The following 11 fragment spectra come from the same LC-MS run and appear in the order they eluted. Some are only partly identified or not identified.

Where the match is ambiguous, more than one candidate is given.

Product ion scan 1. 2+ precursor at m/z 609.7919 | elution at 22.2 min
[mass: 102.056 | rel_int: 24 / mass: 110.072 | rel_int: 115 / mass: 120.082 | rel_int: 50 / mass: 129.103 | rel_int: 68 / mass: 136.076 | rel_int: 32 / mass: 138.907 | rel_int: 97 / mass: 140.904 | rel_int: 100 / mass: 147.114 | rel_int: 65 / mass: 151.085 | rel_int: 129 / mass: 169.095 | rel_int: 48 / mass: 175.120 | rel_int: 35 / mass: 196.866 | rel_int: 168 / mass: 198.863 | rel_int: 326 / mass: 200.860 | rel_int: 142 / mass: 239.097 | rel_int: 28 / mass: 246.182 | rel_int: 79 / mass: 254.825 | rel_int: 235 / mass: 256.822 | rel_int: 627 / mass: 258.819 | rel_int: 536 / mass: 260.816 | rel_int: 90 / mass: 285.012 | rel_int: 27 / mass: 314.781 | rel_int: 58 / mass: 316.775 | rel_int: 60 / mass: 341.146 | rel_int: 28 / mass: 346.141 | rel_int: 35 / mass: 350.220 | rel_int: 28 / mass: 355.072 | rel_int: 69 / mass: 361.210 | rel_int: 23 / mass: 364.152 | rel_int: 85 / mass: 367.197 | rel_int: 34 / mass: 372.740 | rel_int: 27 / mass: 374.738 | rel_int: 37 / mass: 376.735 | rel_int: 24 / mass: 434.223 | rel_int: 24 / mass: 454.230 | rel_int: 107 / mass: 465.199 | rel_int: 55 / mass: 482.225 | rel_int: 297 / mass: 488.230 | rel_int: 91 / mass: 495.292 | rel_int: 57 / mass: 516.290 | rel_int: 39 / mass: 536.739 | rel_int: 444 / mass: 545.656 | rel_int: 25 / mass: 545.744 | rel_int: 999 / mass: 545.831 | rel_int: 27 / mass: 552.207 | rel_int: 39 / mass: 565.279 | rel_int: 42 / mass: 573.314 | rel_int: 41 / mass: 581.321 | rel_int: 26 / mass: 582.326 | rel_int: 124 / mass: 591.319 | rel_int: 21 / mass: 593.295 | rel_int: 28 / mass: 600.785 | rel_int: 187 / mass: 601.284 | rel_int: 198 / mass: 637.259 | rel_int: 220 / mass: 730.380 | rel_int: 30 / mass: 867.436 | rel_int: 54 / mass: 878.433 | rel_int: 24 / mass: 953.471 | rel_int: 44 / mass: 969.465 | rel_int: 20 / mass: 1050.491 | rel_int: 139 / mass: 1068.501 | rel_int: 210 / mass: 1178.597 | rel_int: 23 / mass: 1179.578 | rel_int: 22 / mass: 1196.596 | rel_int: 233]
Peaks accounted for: -
Match: not identified
Precursor neutral mass: 1217.569 Da

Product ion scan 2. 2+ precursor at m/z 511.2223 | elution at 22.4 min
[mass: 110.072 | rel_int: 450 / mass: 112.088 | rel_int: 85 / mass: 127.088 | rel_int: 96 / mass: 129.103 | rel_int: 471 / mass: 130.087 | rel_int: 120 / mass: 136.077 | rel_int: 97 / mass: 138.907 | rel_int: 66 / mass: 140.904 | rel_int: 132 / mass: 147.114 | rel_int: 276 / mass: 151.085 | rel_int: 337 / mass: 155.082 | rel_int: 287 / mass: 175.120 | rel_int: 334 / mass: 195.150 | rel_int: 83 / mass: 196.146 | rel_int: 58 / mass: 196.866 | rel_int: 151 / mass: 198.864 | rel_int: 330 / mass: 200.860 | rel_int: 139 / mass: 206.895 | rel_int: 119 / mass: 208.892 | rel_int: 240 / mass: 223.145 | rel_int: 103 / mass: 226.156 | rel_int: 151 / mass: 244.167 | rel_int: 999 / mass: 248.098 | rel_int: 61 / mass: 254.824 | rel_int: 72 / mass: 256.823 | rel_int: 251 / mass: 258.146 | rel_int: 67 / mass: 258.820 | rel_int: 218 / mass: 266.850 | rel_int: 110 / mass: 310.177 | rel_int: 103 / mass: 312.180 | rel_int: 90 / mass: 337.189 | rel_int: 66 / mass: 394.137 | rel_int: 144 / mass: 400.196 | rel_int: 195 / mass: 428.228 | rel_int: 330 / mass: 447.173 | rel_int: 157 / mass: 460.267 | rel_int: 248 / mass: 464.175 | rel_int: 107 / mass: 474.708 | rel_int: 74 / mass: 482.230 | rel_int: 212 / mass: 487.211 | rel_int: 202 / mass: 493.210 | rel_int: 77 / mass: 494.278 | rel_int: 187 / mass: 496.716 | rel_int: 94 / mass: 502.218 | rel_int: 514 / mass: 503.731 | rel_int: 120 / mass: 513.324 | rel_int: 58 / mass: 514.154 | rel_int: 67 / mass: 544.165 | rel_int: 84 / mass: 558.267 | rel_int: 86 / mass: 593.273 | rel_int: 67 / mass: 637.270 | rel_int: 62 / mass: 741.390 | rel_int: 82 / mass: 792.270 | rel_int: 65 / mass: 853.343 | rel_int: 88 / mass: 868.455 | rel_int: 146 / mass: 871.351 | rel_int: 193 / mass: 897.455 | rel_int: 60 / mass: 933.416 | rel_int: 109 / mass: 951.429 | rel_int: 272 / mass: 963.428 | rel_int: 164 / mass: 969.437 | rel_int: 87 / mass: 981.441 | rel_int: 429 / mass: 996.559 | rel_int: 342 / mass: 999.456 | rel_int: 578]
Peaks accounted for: -
Match: no confident match
Precursor neutral mass: 1020.430 Da

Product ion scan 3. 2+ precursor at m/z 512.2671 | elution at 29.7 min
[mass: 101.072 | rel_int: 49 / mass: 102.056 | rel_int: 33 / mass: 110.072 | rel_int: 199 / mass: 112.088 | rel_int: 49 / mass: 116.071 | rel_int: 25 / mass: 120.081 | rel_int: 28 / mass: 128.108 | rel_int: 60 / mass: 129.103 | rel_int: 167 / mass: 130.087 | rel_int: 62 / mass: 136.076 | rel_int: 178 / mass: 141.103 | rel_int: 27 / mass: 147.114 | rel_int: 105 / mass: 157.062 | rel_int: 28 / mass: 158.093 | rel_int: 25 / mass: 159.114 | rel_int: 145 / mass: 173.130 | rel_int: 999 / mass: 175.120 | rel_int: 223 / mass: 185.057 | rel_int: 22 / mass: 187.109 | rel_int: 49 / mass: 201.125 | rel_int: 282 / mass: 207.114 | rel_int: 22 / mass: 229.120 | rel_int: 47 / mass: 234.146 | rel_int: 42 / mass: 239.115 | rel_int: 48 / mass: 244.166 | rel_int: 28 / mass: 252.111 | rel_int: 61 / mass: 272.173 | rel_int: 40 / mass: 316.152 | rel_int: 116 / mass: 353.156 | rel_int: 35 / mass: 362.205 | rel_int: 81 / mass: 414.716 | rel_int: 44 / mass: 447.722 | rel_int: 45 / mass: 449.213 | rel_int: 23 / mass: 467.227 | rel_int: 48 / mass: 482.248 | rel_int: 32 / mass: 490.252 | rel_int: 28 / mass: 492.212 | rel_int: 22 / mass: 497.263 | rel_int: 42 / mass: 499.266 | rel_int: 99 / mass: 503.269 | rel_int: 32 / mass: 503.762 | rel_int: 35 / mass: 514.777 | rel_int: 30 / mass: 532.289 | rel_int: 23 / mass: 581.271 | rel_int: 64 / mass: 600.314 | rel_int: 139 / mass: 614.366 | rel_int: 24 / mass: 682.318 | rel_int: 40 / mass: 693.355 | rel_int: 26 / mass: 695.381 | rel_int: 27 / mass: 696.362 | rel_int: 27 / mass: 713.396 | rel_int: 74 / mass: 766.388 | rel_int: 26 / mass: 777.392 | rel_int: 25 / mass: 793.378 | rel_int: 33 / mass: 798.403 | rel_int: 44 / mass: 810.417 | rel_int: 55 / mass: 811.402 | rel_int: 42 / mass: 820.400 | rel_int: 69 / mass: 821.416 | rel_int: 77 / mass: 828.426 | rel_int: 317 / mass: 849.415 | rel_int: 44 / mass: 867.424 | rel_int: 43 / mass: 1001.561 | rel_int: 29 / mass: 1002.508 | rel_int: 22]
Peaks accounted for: 101.072 (Q immonium) | 102.056 (E immonium) | 112.088 (R-17 immonium) | 120.081 (F immonium) | 129.103 (y1-18) | 130.087 (y1-17) | 147.114 (y1) | 187.109 (y2-17) | 362.205 (y4) | 503.269 (prec-18^2) | 766.388 (y7) | 820.400 (b7)
Match: TRQEFASGK
Assignment confidence: about even, 60%
Precursor neutral mass: 1022.520 Da

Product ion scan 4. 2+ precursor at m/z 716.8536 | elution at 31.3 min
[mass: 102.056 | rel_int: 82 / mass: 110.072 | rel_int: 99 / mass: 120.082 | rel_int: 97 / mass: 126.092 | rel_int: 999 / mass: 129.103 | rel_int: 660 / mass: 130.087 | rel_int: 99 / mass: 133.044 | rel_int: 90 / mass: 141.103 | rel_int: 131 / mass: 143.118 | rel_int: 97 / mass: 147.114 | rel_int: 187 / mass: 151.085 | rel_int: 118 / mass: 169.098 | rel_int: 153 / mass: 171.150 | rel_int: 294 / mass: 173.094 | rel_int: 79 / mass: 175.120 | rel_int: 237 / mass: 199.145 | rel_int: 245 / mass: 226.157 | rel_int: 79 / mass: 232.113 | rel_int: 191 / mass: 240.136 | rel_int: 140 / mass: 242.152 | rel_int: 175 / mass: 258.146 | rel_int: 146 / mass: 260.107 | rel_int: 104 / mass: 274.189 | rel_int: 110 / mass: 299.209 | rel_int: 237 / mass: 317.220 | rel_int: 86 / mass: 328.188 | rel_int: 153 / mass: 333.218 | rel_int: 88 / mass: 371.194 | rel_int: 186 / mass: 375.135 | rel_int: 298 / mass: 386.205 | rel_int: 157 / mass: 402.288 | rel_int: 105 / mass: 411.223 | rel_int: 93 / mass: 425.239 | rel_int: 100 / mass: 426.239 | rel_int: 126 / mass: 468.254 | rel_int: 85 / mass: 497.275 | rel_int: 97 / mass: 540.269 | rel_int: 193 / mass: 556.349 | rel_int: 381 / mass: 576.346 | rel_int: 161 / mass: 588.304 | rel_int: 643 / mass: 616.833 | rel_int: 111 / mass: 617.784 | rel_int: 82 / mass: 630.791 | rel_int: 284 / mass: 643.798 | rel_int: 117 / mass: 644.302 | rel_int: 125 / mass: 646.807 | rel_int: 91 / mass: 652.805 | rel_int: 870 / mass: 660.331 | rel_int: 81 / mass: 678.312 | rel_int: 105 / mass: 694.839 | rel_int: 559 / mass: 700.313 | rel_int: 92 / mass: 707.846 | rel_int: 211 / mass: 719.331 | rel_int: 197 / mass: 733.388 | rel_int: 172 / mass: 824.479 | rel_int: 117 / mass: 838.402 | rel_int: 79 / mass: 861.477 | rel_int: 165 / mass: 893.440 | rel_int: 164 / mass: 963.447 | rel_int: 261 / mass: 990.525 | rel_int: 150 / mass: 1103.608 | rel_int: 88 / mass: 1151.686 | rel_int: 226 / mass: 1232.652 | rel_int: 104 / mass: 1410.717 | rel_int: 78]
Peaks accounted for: -
Match: unidentified
Precursor neutral mass: 1431.693 Da

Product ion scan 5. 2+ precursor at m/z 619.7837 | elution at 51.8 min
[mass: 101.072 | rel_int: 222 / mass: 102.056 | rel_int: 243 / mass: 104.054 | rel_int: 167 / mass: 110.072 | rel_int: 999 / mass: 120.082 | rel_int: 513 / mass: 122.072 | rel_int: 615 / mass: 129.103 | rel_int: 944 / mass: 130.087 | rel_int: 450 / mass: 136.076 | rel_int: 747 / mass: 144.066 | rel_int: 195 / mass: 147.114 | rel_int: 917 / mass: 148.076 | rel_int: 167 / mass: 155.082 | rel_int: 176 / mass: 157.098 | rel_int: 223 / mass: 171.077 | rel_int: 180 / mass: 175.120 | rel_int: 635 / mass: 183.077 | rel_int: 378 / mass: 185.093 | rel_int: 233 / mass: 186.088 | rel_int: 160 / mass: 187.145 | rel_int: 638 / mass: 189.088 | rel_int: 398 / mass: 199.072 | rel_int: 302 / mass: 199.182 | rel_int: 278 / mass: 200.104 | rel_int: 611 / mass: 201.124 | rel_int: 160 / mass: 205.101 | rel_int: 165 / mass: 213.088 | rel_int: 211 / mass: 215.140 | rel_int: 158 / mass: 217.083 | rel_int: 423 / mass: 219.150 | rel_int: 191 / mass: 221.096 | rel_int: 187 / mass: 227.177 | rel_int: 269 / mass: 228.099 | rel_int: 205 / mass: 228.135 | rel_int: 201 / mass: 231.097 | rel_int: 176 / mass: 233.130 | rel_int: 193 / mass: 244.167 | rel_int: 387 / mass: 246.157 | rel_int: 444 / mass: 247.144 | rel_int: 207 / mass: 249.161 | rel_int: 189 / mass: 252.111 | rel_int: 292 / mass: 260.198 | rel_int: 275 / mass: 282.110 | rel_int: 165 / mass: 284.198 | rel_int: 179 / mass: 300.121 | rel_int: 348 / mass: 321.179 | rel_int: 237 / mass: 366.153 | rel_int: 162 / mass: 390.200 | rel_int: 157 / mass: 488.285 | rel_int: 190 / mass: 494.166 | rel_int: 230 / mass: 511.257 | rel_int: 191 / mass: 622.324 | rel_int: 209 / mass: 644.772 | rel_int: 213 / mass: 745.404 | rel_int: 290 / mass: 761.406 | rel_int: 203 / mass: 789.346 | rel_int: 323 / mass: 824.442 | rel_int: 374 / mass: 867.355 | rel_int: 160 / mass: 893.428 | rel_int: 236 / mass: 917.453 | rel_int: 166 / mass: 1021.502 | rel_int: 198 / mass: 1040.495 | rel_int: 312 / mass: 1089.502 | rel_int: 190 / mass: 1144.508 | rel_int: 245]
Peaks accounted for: 102.056 (a1) | 120.082 (F immonium) | 129.103 (y1-18) | 130.087 (y1-17) | 147.114 (y1) | 231.097 (a2) | 390.200 (y3) | 893.428 (y7)
Match: EESENLFNEK
Assignment confidence: about even, 40%
Precursor neutral mass: 1237.553 Da

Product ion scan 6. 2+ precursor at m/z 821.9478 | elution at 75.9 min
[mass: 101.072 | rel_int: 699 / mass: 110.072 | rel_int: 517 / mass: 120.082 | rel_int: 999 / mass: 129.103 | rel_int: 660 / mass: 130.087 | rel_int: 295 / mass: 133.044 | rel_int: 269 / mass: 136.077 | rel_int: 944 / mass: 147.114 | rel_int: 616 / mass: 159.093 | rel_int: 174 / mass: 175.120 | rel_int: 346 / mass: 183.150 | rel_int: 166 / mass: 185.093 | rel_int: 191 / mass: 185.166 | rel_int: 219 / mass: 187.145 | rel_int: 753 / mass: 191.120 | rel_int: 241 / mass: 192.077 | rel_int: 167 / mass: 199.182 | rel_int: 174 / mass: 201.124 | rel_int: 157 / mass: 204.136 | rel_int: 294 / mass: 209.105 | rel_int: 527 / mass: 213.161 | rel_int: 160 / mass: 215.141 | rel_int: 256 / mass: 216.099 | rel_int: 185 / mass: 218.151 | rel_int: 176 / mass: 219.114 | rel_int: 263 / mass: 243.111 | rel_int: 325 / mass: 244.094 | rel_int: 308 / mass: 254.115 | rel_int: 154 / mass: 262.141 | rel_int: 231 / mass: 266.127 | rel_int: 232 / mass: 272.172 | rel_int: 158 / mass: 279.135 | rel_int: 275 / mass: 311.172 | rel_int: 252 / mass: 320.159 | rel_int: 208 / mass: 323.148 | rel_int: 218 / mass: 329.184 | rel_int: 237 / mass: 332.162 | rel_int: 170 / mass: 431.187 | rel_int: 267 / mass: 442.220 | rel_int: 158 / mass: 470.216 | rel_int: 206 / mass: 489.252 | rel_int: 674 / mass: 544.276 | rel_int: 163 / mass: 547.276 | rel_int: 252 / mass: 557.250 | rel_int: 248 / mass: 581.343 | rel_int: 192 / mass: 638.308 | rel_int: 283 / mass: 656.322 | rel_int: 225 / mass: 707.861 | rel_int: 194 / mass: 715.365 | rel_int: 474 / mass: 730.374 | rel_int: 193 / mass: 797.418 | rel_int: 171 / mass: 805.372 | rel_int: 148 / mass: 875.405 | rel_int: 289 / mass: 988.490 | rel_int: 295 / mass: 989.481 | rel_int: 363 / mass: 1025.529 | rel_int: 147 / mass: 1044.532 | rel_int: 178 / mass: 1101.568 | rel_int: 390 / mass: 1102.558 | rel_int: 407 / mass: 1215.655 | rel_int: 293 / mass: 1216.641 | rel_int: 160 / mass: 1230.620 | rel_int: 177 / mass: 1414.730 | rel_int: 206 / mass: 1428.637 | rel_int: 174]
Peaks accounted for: -
Match: unknown
Precursor neutral mass: 1641.881 Da

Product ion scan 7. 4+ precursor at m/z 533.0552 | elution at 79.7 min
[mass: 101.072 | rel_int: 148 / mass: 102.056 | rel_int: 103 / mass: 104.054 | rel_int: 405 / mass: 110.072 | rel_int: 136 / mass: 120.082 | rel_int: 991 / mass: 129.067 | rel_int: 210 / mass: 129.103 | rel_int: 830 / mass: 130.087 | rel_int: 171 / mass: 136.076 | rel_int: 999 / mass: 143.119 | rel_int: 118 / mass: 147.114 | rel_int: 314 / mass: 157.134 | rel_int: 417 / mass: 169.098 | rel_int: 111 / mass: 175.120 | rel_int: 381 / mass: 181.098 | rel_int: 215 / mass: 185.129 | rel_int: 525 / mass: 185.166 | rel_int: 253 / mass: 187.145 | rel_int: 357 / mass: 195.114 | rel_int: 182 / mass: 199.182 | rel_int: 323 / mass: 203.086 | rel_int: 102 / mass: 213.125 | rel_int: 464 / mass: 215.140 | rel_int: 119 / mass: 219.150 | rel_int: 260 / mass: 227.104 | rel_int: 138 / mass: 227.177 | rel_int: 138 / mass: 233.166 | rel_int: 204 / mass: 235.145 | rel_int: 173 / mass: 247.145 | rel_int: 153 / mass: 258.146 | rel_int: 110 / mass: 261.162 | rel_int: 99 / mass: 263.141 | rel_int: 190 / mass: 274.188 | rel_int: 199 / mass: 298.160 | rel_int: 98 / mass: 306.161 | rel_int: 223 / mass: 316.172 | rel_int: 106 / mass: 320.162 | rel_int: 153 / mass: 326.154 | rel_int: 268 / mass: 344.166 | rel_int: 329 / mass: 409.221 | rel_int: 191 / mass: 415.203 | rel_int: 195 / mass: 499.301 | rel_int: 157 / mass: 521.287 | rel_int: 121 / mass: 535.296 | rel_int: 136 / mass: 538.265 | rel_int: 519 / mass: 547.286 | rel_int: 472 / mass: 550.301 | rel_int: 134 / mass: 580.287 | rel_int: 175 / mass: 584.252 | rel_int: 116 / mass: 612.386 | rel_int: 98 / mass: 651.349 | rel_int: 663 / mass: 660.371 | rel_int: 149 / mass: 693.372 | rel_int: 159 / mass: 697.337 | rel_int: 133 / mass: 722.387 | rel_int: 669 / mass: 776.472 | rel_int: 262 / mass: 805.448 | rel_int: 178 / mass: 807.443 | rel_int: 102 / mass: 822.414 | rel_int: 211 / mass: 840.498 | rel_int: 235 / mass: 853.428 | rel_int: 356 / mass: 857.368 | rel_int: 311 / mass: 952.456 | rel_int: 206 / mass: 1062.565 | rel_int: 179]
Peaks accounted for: -
Match: no confident match
Precursor neutral mass: 2128.192 Da

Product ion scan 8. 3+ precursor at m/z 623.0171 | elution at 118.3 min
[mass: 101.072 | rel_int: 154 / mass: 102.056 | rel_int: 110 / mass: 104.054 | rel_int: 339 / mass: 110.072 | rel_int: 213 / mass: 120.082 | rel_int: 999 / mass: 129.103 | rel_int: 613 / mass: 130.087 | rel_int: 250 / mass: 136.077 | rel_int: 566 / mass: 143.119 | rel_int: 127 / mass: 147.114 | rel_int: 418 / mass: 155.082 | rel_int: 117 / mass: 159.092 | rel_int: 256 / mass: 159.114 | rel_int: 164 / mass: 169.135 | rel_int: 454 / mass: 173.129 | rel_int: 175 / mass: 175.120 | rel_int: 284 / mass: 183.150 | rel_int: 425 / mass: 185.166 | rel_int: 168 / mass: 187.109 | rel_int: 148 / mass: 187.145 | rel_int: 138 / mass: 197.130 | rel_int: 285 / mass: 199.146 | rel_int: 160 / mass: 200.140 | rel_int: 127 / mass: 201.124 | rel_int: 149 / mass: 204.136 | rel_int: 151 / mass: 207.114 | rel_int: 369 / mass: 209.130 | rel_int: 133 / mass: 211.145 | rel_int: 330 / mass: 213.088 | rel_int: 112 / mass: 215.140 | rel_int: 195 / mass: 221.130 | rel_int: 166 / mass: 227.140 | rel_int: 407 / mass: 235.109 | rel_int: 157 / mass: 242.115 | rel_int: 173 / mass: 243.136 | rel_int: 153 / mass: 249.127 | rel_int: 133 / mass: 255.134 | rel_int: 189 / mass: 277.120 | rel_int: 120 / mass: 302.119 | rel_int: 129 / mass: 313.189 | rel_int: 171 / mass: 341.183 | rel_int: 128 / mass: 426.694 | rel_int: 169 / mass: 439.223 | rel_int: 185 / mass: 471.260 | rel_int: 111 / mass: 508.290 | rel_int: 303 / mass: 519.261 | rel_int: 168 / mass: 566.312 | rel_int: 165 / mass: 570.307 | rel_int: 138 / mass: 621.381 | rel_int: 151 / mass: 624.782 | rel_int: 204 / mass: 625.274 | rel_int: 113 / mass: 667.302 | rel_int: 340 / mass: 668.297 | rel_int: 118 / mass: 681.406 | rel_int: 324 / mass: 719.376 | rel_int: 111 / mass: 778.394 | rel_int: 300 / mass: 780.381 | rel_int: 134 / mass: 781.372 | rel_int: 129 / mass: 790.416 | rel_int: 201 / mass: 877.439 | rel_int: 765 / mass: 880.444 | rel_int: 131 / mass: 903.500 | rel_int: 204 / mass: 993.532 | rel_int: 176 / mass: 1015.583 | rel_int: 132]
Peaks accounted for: 101.072 (Q immonium) | 120.082 (F immonium) | 175.120 (y1) | 200.140 (a2) | 341.183 (int. KDP) | 439.223 (y7^2) | 471.260 (b4) | 667.302 (y5) | 780.381 (y6) | 877.439 (y7)
Match: NLKDPIPLVPIGQFC[+57.0215]R
Assignment confidence: highly likely, 90%
Chemical formula: C85H139N23O22S
Intensity explained: 22%
Bond coverage: 5 of 15
Precursor neutral mass: 1866.029 Da

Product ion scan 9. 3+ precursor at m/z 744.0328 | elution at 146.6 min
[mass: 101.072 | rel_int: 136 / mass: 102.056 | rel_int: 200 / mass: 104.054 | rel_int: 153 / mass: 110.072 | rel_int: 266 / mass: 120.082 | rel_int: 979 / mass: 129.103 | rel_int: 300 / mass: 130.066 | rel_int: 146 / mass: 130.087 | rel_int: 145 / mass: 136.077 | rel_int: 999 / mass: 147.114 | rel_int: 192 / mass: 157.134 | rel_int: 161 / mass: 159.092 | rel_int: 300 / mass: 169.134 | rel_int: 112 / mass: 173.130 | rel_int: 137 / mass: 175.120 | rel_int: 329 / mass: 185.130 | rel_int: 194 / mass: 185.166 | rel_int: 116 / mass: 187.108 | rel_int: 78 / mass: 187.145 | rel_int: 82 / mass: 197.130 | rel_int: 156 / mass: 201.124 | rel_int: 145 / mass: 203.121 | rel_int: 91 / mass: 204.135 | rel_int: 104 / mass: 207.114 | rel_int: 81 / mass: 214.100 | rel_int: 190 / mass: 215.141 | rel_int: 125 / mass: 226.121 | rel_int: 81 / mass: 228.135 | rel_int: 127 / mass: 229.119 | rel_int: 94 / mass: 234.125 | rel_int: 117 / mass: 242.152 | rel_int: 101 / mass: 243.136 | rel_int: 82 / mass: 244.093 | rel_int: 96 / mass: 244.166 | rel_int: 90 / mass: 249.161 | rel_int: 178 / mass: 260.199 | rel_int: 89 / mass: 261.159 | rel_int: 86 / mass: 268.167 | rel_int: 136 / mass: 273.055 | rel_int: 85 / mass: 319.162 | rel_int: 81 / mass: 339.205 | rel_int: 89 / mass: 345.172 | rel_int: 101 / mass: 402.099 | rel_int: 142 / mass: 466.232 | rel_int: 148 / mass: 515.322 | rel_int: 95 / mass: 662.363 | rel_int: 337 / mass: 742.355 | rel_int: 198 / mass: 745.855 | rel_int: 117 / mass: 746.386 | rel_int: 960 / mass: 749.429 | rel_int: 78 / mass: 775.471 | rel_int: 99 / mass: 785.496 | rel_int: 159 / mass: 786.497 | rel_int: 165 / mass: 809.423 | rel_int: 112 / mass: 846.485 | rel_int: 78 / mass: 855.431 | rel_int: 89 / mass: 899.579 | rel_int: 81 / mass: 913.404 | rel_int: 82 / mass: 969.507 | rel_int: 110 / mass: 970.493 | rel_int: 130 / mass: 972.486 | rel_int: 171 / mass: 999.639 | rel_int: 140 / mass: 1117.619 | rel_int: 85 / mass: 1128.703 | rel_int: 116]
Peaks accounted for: -
Match: unassigned
Precursor neutral mass: 2229.077 Da

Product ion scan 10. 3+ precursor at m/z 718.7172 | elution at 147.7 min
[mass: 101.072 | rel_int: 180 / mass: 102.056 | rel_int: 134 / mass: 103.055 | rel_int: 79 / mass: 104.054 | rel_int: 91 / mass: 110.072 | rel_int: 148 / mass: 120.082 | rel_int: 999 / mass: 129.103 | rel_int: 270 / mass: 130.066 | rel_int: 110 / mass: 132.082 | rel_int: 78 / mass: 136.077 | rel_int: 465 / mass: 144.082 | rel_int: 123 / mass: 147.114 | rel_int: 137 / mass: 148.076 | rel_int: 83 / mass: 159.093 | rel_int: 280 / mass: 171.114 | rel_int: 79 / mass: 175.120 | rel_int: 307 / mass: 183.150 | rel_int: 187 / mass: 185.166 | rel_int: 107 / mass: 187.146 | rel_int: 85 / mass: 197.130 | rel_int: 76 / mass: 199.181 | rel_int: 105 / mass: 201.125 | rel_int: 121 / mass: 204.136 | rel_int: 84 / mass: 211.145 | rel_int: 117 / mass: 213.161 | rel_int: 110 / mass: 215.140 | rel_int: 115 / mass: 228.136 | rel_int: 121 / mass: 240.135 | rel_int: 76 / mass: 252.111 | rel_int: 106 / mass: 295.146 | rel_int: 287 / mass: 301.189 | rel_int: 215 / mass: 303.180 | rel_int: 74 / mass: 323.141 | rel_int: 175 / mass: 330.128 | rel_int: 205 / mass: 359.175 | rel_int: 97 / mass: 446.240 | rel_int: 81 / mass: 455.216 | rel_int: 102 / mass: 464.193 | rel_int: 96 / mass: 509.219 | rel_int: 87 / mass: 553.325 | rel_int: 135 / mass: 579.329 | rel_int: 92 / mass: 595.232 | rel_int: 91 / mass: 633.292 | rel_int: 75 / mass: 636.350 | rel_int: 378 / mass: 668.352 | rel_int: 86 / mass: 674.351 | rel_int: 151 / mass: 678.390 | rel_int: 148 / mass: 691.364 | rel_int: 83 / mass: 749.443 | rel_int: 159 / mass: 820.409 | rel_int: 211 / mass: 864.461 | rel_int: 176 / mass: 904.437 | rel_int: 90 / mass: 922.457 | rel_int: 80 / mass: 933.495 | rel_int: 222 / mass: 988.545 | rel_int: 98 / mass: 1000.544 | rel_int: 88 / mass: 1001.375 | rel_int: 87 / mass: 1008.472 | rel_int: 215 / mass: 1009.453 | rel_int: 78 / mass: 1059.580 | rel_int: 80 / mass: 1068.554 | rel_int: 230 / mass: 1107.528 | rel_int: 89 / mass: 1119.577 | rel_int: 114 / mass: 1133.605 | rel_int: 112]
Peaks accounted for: 102.056 (a1) | 120.082 (F immonium) | 136.077 (Y immonium) | 175.120 (y1) | 228.136 (int. IGG) | 240.135 (b2-18) | 579.329 (y5) | 636.350 (y6) | 864.461 (y8) | 1068.554 (y10)
Match: EKIEGPFSVVGFDIGGLYAR
Assignment confidence: highly likely, 90%
Chemical formula: C100H152N24O29
Intensity explained: 31%
Bond coverage: 5 of 19
Precursor neutral mass: 2153.130 Da

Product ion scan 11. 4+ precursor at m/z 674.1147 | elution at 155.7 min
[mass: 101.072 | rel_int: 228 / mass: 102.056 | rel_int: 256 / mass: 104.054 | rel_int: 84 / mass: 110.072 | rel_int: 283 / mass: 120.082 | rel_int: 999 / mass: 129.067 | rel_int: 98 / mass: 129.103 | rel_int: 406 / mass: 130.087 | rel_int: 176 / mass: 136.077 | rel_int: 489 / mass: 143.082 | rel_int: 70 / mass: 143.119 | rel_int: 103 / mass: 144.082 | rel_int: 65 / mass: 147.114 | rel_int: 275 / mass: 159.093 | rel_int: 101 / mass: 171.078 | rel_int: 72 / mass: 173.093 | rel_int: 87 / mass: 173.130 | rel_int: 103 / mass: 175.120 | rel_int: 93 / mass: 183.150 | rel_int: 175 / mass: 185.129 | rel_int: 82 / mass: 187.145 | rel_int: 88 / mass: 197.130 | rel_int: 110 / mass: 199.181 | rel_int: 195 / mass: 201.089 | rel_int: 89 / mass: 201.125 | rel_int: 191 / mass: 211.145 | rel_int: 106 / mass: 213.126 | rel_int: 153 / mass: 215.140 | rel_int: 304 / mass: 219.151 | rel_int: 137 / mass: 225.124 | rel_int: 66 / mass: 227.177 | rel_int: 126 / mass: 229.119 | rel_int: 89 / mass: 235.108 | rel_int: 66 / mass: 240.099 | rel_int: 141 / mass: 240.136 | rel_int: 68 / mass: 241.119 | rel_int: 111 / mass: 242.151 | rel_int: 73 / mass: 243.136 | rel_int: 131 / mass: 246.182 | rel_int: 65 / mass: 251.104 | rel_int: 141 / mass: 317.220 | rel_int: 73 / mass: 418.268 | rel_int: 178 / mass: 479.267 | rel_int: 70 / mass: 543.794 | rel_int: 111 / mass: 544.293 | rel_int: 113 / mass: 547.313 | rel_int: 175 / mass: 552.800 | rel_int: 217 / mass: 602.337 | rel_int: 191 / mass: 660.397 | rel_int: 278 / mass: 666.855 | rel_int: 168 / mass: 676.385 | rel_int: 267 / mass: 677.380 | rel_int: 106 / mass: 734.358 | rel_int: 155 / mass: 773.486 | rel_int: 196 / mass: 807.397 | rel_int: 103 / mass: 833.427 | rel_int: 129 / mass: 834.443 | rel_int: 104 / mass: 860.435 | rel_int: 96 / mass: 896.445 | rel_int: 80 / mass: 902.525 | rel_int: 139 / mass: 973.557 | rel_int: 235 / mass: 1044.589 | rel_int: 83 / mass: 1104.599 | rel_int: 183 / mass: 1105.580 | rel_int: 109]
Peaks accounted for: -
Match: unassigned
Precursor neutral mass: 2692.430 Da

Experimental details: Sample: Candida albicans. The sample: material: isolated mitochondria; extract: FASP trypsin digest. Cleavage enzyme: trypsin. MS2 spectra: HCD, acquired on LTQ Orbitrap Elite.